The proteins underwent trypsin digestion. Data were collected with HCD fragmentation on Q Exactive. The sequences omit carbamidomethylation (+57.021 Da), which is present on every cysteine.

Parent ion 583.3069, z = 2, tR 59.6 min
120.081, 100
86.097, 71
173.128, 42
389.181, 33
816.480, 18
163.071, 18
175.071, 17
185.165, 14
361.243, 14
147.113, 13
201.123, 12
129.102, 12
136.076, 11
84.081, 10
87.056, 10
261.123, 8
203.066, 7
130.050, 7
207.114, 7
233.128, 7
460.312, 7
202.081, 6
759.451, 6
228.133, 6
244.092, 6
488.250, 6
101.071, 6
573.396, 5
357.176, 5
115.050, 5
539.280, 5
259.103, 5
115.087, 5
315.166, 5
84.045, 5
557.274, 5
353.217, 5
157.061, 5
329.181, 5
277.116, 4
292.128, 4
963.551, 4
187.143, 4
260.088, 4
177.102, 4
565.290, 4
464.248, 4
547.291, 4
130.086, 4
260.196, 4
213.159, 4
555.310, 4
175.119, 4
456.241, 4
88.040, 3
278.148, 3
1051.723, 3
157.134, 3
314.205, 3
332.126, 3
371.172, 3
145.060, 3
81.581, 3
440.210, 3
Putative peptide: DSFGGEIVTLK (possible); or DSFGGEIVTIK (possible)
Neutral mass: 1164.599 Da
Peak labels for the leading candidate:
120.081, 100 immonium F
86.097, 71 immonium L/I
173.128, 42 int VT-CO
389.181, 33 none
816.480, 18 y8
163.071, 18 none
175.071, 17 a2
185.165, 14 int IV-CO
361.243, 14 y3
147.113, 13 y1
201.123, 12 int VT
129.102, 12 y1-H2O
136.076, 11 none
84.081, 10 immonium K-NH3
87.056, 10 int GG-CO
261.123, 8 none
203.066, 7 b2
130.050, 7 none
207.114, 7 none
233.128, 7 none
460.312, 7 y4
202.081, 6 none
759.451, 6 y7
228.133, 6 none
244.092, 6 int GGE
488.250, 6 none
101.071, 6 none
573.396, 5 y5
357.176, 5 int GGEI
115.050, 5 int GG
539.280, 5 none
259.103, 5 none
115.087, 5 none
315.166, 5 none
84.045, 5 immonium E-H2O
557.274, 5 none
353.217, 5 none
157.061, 5 none
329.181, 5 none
277.116, 4 none
292.128, 4 int SFG
963.551, 4 y9
187.143, 4 none
260.088, 4 none
177.102, 4 none
565.290, 4 none
464.248, 4 none
547.291, 4 none
130.086, 4 y1-NH3
260.196, 4 y2
213.159, 4 int IV
555.310, 4 none
175.119, 4 none
456.241, 4 none
88.040, 3 a1
278.148, 3 none
1051.723, 3 none
157.134, 3 none
314.205, 3 int IVT
332.126, 3 b3-H2O
371.172, 3 none
145.060, 3 none
81.581, 3 none
440.210, 3 none